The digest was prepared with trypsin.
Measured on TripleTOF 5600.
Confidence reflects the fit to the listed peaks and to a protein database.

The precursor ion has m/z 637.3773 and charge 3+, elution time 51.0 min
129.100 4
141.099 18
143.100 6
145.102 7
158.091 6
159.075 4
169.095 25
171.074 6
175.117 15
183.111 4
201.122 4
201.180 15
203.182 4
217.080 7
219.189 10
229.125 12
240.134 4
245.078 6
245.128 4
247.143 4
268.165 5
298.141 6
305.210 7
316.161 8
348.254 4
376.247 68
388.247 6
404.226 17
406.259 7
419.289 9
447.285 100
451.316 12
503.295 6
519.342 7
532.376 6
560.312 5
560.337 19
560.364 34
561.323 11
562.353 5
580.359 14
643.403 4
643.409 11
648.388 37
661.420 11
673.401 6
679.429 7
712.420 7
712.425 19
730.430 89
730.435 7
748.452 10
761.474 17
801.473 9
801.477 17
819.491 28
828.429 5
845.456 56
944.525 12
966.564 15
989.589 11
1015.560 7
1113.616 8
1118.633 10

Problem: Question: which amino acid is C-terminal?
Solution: K (lysine).

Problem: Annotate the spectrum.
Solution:
y1: 451.316
y2: 580.359
y3: 679.429
b1: 406.259
b2: 519.342
b3: 648.388
b4: 761.474
b6: 989.589
b7: 1118.633
y2-H2O: 562.353
y3-H2O: 661.420
y4-NH3++: 388.247

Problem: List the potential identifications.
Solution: {"(+304.21)-TIEILDELVEK(+304.21)": 0.99}